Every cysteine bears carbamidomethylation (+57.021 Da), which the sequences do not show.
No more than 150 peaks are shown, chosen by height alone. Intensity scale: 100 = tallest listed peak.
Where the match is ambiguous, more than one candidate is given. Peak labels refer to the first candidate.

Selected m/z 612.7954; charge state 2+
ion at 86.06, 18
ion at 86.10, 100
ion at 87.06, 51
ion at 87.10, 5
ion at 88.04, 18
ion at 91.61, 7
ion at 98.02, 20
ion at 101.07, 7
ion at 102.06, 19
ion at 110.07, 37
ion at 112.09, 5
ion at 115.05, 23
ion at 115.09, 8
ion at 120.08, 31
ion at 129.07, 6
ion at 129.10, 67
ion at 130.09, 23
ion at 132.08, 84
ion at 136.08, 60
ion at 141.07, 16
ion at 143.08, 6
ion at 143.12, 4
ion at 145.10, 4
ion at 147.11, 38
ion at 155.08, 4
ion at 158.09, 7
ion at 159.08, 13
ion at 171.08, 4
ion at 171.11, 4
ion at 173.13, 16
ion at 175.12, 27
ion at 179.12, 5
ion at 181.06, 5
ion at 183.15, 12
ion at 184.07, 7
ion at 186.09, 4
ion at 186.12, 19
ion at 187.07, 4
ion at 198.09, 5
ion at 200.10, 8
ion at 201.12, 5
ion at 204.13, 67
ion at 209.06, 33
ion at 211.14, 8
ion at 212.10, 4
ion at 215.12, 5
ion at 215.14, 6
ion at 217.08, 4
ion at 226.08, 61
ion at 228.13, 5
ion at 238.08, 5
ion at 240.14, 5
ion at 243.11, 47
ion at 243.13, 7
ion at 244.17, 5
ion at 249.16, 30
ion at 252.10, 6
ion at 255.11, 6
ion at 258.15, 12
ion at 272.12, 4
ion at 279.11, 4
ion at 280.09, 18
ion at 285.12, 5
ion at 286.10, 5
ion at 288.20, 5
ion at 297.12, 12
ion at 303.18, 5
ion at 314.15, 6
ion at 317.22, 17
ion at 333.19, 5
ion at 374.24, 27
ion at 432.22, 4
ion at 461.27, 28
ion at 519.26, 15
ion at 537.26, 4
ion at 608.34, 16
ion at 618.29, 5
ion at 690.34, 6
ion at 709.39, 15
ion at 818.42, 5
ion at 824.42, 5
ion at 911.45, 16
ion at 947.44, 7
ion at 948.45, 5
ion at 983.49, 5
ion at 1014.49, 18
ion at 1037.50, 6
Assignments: 147.11 -> y1 +K; 204.13 -> y2 +G; 317.22 -> y3 +I; 374.24 -> y4 +G; 461.27 -> y5 +S; 608.34 -> y6 +F; 709.39 -> y7 +T; 824.42 -> y8 +D; 911.45 -> y9 +S; 243.11 -> b2 +NQ; 314.15 -> b3 +A; 129.10 -> y1-H2O; 130.09 -> y1-NH3; 186.12 -> y2-H2O; 226.08 -> b2-NH3; 297.12 -> b3-NH3; 87.06 -> a1; 215.12 -> a2; 141.07 -> internal-AS-H2O; 143.12 -> internal-GI-CO; 159.08 -> internal-AS; 171.11 -> internal-GI; 200.10 -> internal-QA; 217.08 -> internal-DT; 228.13 -> internal-GIG; 240.14 -> internal-SGI-H2O; 258.15 -> internal-SGI; 86.10 -> Imm-L/I; 88.04 -> Imm-D; 101.07 -> Imm-Q; 120.08 -> Imm-F; 87.10 -> Imm-L/I iso1
Shortlist: {"NQASDTFSGIGK": "near certain"}
Chemical formula: C51H81N15O20
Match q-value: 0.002
Species: Homo sapiens
Measured neutral mass: 1223.576 Da
Peptide ends: one end was not made by the enzyme

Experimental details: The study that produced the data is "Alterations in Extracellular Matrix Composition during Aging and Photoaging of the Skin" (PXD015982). The biological source of the sample is Homo sapiens. The sample: material: skin, forearm (sun-exposed); extract: cellular fraction (NaCl/CHAPS). The proteins underwent trypsin digestion. Instrument of acquisition: LTQ Orbitrap Velos.